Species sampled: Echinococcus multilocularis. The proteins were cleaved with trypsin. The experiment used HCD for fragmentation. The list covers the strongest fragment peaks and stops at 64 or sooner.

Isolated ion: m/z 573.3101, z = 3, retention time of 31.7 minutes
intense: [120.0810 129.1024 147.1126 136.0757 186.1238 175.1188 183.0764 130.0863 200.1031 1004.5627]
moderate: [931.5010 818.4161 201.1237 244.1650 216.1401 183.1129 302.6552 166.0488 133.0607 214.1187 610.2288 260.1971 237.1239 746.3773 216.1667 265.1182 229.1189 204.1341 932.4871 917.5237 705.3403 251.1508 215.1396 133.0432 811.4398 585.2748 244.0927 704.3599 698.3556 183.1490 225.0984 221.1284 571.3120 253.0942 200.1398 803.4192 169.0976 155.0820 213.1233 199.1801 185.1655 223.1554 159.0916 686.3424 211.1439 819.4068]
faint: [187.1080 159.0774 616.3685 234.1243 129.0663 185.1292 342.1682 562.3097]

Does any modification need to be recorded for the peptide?
No modifications to list.

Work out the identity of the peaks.
129.1024: y1-H2O+, 147.1126: y1+, 136.0757: immonium Y, 183.0764: b2-NH3+, 130.0863: y1-NH3+, 200.1031: b2+, 1004.5627: y9+, 260.1971: y2+, 917.5237: y8+, 571.3120: y10++, 616.3685: y5+, 562.3097: y10-H2O++

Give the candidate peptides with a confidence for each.
  AQTYLHSSTLNELIK: confident

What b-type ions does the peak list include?
b2.

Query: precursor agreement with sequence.
Against the calculated m/z of 573.3088, the error is +2.2 ppm.

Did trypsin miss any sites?
The peptide contains none.

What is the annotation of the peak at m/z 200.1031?
The ion observed at m/z 200.1031 is b2+. It represents the first 2 residues (AQ), charge 1+.